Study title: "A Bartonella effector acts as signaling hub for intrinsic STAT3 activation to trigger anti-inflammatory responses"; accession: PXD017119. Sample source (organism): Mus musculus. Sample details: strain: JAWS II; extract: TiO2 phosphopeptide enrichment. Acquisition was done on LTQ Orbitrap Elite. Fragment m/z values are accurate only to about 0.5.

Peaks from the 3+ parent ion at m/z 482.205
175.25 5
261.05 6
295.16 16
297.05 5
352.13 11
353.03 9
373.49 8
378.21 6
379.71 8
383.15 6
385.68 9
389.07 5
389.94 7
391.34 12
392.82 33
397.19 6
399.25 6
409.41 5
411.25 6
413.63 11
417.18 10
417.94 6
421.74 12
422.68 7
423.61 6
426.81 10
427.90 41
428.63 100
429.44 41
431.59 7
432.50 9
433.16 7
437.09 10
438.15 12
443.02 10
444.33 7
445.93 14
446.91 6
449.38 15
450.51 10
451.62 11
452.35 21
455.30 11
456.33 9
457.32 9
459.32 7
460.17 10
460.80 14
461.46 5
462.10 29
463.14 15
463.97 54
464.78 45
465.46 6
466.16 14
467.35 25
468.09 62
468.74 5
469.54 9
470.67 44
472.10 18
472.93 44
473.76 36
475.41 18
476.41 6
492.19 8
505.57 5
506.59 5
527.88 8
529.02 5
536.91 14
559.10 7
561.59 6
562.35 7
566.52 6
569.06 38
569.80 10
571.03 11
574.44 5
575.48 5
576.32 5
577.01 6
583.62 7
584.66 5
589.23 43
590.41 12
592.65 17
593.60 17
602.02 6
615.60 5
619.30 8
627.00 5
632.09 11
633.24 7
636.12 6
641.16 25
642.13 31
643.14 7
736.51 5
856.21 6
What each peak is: no ion series assigned
Ranked matches: unidentified
Observed mass: 1443.593 Da